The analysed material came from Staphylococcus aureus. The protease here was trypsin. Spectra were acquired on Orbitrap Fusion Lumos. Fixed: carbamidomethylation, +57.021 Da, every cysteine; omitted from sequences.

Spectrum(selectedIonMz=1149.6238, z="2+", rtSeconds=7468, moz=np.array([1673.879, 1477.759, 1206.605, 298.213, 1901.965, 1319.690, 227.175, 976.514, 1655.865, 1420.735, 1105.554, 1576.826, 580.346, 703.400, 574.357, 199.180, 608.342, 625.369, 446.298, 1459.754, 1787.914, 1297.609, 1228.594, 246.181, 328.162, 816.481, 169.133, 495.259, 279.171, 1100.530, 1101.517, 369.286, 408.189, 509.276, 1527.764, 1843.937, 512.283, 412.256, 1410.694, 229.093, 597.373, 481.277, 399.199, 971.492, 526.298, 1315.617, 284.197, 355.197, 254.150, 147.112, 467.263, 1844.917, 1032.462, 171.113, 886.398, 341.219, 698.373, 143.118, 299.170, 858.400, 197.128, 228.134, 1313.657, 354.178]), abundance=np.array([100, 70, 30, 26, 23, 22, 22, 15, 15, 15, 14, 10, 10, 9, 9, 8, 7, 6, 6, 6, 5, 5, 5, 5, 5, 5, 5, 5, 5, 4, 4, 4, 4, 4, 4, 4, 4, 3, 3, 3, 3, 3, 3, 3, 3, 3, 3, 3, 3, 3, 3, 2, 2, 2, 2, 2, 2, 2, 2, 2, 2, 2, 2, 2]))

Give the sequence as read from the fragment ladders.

Neutral precursor mass: 2297.233 Da, from m/z 1149.6238 at charge 2+.

For the y series, read from the C-terminus and start from water plus a proton (19.018):
y1 147.112: +128.094 = K
y2 246.181: +99.069 = V
y4 446.298: +200.117 = perhaps L/I + S, or T + V (order unknown)
y5 574.357: +128.059 = Q
y6 703.400: +129.043 = E
y7 816.481: +113.081 = L/I
y8 976.514: +160.033 = C(+57.02)
y9 1105.554: +129.040 = E
y10 1206.605: +101.051 = T
y11 1319.690: +113.085 = L/I
y12 1420.735: +101.045 = T
y13 1477.759: +57.024 = G
y14 1576.826: +99.067 = V
y15 1673.879: +97.053 = P
y16 1787.914: +114.035 = N
y? 1901.965: +114.051 = maybe N, or G + G
Delta (MH+ - last y): 396.28 = a stretch that the mass alone does not identify

b ladder, read from the N-terminal end, beginning with a proton (1.007):
b2 227.175: +226.168 = maybe L/I + L/I
b3 298.213: +71.038 = A
b? 625.369: +327.156 = a stretch that the mass alone does not identify

Across the two ladders, b 298.213 to the complement of y 1901.965: 99.07 = V

Sequence with mass gaps: <gap 226.168>AV<gap 114.051>NPVGTLTECLEQ<gap 200.117>VK. Any L could be I.

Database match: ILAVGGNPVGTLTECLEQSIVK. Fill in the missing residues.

- IL: calculated 226.168, observed 226.168
- GG: calculated 114.043, observed 114.051
- SI: calculated 200.116, observed 200.117
The whole peptide comes to 2297.230 Da, against 2297.233 measured.

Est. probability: 0.99
Annotation:
- y15, 1673.879
- y13, 1477.759
- y10, 1206.605
- b3, 298.213
- y18, 1901.965
- y11, 1319.690
- b2, 227.175
- y8, 976.514
- y15-H2O, 1655.865
- y12, 1420.735
- y9, 1105.554
- y14, 1576.826
- y6, 703.400
- y5, 574.357
- a2, 199.180
- b7-NH3, 608.342
- b7, 625.369
- y4, 446.298
- y13-H2O, 1459.754
- y16, 1787.914
- y2, 246.181
- internal VGGN, 328.162
- y7, 816.481
- internal PV-CO, 169.133
- internal GGN, 229.093
- a7, 597.373
- internal LAV, 284.197
- internal PVGT, 355.197
- internal PVG, 254.150
- y1, 147.112
- internal AV, 171.113
- internal LAVG, 341.219
- internal AV-CO, 143.118
- internal PV, 197.128
- internal AVG, 228.134